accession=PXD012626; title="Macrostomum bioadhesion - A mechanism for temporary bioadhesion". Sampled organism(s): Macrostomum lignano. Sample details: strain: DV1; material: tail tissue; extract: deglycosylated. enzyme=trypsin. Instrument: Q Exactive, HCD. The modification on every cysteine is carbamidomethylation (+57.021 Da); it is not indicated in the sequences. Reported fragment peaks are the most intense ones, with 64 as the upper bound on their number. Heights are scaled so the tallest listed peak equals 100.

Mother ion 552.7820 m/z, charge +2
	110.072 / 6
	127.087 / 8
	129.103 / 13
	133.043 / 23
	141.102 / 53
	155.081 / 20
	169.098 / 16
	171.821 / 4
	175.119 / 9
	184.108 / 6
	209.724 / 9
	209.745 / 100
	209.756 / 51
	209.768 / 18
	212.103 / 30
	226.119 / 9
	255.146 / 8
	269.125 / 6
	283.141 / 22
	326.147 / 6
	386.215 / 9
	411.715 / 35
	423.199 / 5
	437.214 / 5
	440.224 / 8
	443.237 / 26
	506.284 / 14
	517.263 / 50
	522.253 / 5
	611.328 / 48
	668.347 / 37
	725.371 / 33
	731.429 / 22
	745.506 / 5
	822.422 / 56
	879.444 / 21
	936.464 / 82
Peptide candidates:
* APGGPGGPAGPGGR (prob. 99%)
Calculated mass: 1103.5472 Da; Error: +2.0 ppm; Share of listed intensity explained: 68%; Bonds covered: 10 of 13; Source protein: 40S ribosomal protein S26 (BOX15_Mlig020824g1, A0A267E2C9); Neutral mass: 1103.549 Da; Stretches of unproven order: P8-A9, P11-G13
Peak annotations: 175.12 y1; 386.22 y4; 443.24 y5; 611.33 y7; 668.35 y8; 725.37 y9; 822.42 y10; 411.72 y10^2; 879.44 y11; 440.22 y11^2; 936.46 y12; 517.26 y13^2; 169.10 b2; 226.12 b3; 283.14 b4; 437.21 b6; 141.10 a2; 255.15 a4; 127.09 internal-PG-CO; 155.08 internal-PG; 212.10 internal-PGG; 269.13 internal-GGPG; 423.20 internal-PGGPGG